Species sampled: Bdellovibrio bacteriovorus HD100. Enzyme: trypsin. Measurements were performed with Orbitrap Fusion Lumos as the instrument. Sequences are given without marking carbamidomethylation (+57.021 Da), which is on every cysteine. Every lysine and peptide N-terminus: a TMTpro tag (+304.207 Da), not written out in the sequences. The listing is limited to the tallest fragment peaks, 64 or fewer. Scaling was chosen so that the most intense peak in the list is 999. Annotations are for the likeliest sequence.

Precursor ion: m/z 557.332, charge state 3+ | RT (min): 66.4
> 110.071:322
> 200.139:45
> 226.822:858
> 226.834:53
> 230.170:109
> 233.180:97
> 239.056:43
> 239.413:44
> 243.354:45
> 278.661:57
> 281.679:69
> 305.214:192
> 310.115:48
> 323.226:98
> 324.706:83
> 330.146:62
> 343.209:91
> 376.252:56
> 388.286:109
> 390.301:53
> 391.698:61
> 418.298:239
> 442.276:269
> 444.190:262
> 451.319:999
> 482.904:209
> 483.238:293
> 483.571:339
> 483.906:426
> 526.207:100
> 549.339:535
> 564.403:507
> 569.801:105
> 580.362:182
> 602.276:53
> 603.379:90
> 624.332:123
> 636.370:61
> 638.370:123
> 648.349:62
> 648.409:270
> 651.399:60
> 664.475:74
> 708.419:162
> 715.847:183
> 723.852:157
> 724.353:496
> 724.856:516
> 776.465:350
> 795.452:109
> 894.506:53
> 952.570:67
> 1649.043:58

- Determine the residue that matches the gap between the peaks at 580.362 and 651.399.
  The spacing of 71.037 matches alanine (A), whose residue mass is 71.037.

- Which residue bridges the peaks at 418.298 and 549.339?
  Difference 131.041, in line with methionine (M) (residue mass 131.040).

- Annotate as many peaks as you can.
  451.32 = y1 +K, 580.36 = y2 +E, 651.40 = y3 +A, 708.42 = y4 +G, 795.45 = y5 +S, 418.30 = b1 +L, 549.34 = b2 +M, 648.41 = b3 +V, 776.47 = b4 +Q, 281.68 = y2-H2O 2+, 390.30 = a1, 305.21 = tag ion

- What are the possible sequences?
  1. LMVQVSGAEK, 0.99

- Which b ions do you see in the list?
  b1, b2, b3 and b4.

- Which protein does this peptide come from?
  Co-chaperonin GroES (groES, Q6MI28), residues 136 to 145.

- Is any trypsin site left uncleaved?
  None present.

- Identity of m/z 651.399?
  m/z 651.399: y3, the last 3 residues (AEK), charge 1+.